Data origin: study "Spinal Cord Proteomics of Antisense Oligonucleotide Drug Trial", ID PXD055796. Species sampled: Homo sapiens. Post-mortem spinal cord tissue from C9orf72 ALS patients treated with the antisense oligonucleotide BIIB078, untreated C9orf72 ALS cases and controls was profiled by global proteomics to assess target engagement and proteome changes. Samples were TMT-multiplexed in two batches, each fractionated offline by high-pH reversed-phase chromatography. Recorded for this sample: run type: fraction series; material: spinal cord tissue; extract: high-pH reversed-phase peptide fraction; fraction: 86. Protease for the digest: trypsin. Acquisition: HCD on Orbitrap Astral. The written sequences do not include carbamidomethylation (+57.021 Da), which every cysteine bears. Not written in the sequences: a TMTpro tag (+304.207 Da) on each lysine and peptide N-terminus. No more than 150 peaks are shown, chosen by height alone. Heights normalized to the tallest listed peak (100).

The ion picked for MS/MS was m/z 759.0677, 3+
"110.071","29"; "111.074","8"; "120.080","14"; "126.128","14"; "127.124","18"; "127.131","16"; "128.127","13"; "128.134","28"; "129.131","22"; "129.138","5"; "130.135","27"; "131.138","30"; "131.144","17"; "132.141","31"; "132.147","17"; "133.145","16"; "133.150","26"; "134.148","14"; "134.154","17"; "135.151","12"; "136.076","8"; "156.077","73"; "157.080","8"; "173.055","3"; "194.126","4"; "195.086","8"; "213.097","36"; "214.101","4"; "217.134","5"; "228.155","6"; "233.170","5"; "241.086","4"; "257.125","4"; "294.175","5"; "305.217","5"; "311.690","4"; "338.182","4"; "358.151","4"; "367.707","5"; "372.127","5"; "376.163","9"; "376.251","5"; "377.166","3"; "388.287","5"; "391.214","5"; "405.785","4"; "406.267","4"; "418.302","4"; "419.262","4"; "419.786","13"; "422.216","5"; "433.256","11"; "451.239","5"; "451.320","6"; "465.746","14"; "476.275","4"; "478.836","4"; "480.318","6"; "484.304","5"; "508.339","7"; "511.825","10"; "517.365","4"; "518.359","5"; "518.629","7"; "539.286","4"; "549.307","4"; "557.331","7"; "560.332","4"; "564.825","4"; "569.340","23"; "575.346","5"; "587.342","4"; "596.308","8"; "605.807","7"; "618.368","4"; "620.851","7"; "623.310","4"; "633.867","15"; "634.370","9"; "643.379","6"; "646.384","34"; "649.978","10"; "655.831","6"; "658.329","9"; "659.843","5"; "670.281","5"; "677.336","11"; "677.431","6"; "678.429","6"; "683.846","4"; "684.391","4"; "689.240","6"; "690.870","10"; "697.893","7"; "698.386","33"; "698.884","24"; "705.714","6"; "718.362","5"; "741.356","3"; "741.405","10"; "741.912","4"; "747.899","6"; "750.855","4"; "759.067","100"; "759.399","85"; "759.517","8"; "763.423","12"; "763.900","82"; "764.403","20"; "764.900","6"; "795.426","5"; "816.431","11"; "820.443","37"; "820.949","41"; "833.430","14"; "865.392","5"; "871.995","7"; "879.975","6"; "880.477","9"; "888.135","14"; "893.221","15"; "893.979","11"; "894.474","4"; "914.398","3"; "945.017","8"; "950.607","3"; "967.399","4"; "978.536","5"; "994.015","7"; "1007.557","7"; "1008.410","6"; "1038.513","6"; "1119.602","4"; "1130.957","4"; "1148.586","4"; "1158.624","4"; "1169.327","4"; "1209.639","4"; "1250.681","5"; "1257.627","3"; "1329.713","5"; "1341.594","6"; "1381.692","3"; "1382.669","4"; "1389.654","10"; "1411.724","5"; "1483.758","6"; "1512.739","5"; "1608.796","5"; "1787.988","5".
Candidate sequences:
* TKPSDEEMLFIYGH - secure, 99%
PTMs: only the fixed ones; Precursor mass error: -1.7 ppm; Explained intensity: 62%; Backbone bonds with an ion: 12 of 13; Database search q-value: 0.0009; Protein: Acyl-CoA-binding protein (DBI, P07108); Residues: 18-31
Explained peaks: 156.077 y1; 213.097 y2; 376.163 y3; 406.267 b1; 419.786 b2 2+; 511.825 b4 2+; 569.340 b5 2+; 633.867 b6 2+; 698.386 b7 2+; 763.900 b8 2+; 820.443 b9 2+; 893.979 b10 2+; 195.086 y2-H2O; 358.151 y3-H2O; 560.332 b5-H2O 2+; 759.067 precursor 3+; 689.240 internal-PSDEEM; 110.071 imm H; 120.080 imm F; 136.076 imm Y; 305.217 tag ion; 126.128 tag reporter; 127.124 tag reporter; 127.131 tag reporter; 128.127 tag reporter; 128.134 tag reporter; 129.131 tag reporter; 129.138 tag reporter; 130.135 tag reporter; 131.138 tag reporter; 131.144 tag reporter; 132.141 tag reporter; 132.147 tag reporter; 133.145 tag reporter; 133.150 tag reporter; 134.148 tag reporter; 134.154 tag reporter; 135.151 tag reporter; 157.080 y1 iso1; 214.101 y2 iso1; 377.166 y3 iso1; 634.370 b6 2+ iso1; 698.884 b7 2+ iso1; 759.399 precursor 3+ iso1; 764.403 b8 2+ iso1; 764.900 b8 2+ iso2; 820.949 b9 2+ iso1; 894.474 b10 2+ iso1